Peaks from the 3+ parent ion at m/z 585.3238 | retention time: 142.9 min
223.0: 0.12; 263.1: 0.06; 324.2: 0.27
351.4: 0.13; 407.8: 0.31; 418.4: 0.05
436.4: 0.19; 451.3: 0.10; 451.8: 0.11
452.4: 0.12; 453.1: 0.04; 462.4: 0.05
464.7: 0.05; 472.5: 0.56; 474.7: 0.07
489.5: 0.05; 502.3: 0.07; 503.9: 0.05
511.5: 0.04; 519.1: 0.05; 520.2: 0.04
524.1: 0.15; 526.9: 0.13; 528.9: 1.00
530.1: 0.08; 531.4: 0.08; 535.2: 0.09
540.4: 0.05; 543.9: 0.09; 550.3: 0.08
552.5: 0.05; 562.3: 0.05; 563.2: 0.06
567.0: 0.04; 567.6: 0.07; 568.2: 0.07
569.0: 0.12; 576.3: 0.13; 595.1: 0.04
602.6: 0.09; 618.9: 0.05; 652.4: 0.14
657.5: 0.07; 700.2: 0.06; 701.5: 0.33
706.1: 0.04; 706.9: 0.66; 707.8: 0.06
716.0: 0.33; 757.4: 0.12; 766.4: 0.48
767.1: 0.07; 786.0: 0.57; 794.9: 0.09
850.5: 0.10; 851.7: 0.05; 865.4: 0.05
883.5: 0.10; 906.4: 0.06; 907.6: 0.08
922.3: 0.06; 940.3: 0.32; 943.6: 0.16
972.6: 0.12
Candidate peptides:
1. (tmtpro)-LIAVIGDEDTVTGF (90%)
Theoretical neutral mass: 1752.9470 Da
Mass error: +1.5 ppm
Intensity explained: 46%
Cleavages seen: 9 of 13
From protein: V-type proton ATPase subunit F (Atp6v1f, Q9D1K2)
Protein positions: 7-20
Order not shown by the fragments: A3-V4, D7-D9, T10-V11
Interpreted peaks: y2 at 223.0; y3 at 324.2; b4(2+) at 351.4; b5(2+) at 407.8; b1 at 418.4; y5 at 524.1; b2 at 531.4; b4 at 701.5; b11-18(2+) at 706.9; b11(2+) at 716.0; b12-18(2+) at 757.4; b12(2+) at 766.4; b13-18(2+) at 786.0; b13(2+) at 794.9; y8-18 at 865.4; y8 at 883.5; y9 at 940.3

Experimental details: Sample: Mus musculus. Proteomics part of a multi-omics study of retinal aging across nine genetically diverse mouse strains (C57BL/6J, 129S1/SvImJ, NZO/HlLtJ, WSB/EiJ, CAST/EiJ, PWK/PhJ, NOD/ShiLtJ, A/J, BALB/cJ) at 4, 12 and 18+ months in both sexes. Retinal samples were randomized into TMTpro 16-plex multiplexes with a pooled carrier channel, so each run mixes strains and ages. The enzyme used for digestion was trypsin. MS2 spectra: CID, acquired on Orbitrap Eclipse. Low-resolution MS/MS; allow 0.5 m/z on fragment masses.